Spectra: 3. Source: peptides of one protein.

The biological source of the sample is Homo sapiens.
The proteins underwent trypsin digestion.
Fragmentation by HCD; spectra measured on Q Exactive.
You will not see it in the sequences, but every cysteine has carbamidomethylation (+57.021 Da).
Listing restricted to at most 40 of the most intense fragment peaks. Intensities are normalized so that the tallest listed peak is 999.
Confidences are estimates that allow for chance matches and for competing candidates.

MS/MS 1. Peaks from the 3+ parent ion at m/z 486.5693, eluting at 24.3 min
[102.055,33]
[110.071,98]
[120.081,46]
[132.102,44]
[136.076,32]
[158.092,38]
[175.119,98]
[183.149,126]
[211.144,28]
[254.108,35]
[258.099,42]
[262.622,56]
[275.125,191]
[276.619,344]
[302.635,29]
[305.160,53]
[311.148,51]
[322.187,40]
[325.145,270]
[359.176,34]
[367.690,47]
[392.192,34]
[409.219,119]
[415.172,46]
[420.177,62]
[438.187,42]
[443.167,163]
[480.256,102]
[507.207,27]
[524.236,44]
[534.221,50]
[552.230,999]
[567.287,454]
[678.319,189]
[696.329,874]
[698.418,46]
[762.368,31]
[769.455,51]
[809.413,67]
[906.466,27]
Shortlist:
1) HHYNPLESASFR 0.99
Ions assigned:
[102.055,33] = imm. E
[110.071,98] = imm. H
[120.081,46] = imm. F
[132.102,44] = unassigned
[136.076,32] = imm. Y
[158.092,38] = y1-NH3
[175.119,98] = y1
[183.149,126] = PL-CO internal
[211.144,28] = PL internal
[254.108,35] = unassigned
[258.099,42] = unassigned
[262.622,56] = unassigned
[275.125,191] = b2
[276.619,344] = b4++
[302.635,29] = unassigned
[305.160,53] = y2-NH3
[311.148,51] = unassigned
[322.187,40] = y2
[325.145,270] = b5++
[359.176,34] = unassigned
[367.690,47] = unassigned
[392.192,34] = y3-NH3
[409.219,119] = y3
[415.172,46] = HYN internal
[420.177,62] = b3-H2O
[438.187,42] = b3
[443.167,163] = unassigned
[480.256,102] = y4
[507.207,27] = unassigned
[524.236,44] = a4
[534.221,50] = b4-H2O
[552.230,999] = b4
[567.287,454] = y5
[678.319,189] = y6-H2O
[696.329,874] = y6
[698.418,46] = unassigned
[762.368,31] = b6
[769.455,51] = unassigned
[809.413,67] = y7
[906.466,27] = y8

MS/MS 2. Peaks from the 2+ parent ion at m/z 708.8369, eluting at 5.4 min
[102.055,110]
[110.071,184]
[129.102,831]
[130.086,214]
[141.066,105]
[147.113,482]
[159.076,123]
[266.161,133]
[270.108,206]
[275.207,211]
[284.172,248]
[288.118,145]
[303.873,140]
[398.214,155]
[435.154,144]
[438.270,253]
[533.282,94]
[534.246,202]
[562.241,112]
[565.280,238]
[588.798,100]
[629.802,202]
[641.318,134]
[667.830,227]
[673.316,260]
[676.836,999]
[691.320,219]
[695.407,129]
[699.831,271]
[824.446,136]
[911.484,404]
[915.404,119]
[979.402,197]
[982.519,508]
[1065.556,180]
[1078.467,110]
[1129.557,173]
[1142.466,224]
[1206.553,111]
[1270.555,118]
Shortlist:
1) ASEM[Oxidation]ASEKEYKK 0.99
Ions assigned:
[102.055,110] = imm. E
[110.071,184] = unassigned
[129.102,831] = y1-H2O
[130.086,214] = y1-NH3
[141.066,105] = b2-H2O
[147.113,482] = y1
[159.076,123] = b2
[266.161,133] = unassigned
[270.108,206] = b3-H2O
[275.207,211] = y2
[284.172,248] = unassigned
[288.118,145] = b3
[303.873,140] = unassigned
[398.214,155] = unassigned
[435.154,144] = b4
[438.270,253] = y3
[533.282,94] = y9-CH4SO++
[534.246,202] = unassigned
[562.241,112] = unassigned
[565.280,238] = y9++
[588.798,100] = unassigned
[629.802,202] = y10++
[641.318,134] = y11-CH4SO++
[667.830,227] = unassigned
[673.316,260] = y11++
[676.836,999] = parent-CH4SO++
[691.320,219] = unassigned
[695.407,129] = y5
[699.831,271] = parent-H2O++
[824.446,136] = y6
[911.484,404] = y7
[915.404,119] = b9-CH4SO
[979.402,197] = b9
[982.519,508] = y8
[1065.556,180] = y9-CH4SO
[1078.467,110] = b10-CH4SO
[1129.557,173] = y9
[1142.466,224] = b10
[1206.553,111] = unassigned
[1270.555,118] = b11

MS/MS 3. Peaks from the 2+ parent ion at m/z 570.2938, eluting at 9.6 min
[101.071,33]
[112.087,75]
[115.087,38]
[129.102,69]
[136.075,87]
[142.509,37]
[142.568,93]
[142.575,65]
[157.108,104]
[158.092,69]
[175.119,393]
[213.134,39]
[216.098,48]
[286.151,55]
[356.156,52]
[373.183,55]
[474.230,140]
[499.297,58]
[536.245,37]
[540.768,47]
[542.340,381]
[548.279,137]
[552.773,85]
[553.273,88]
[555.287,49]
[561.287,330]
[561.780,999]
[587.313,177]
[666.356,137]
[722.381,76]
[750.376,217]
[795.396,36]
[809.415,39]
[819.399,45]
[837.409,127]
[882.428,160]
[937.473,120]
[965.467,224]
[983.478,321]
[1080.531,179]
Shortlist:
1) RTSEIYSQR 0.99
Ions assigned:
[101.071,33] = imm. Q
[112.087,75] = imm. R-NH3
[115.087,38] = unassigned
[129.102,69] = unassigned
[136.075,87] = imm. Y
[142.509,37] = unassigned
[142.568,93] = unassigned
[142.575,65] = unassigned
[157.108,104] = y1-H2O
[158.092,69] = y1-NH3
[175.119,393] = y1
[213.134,39] = unassigned
[216.098,48] = SQ internal
[286.151,55] = y2-NH3
[356.156,52] = unassigned
[373.183,55] = y3-NH3
[474.230,140] = b4
[499.297,58] = unassigned
[536.245,37] = y4-NH3
[540.768,47] = unassigned
[542.340,381] = unassigned
[548.279,137] = unassigned
[552.773,85] = unassigned
[553.273,88] = y4
[555.287,49] = unassigned
[561.287,330] = parent-H2O++
[561.780,999] = parent-NH3++
[587.313,177] = b5
[666.356,137] = y5
[722.381,76] = a6
[750.376,217] = b6
[795.396,36] = y6
[809.415,39] = a7
[819.399,45] = b7-H2O
[837.409,127] = b7
[882.428,160] = y7
[937.473,120] = a8
[965.467,224] = b8
[983.478,321] = y8
[1080.531,179] = unassigned

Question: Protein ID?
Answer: Nebulette (NEBL, O76041).

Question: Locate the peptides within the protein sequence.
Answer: HHYNPLESASFR (244-255), ASEMASEKEYKK (440-451), RTSEIYSQR (550-558).

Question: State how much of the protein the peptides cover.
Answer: 33/1014 residues (3%).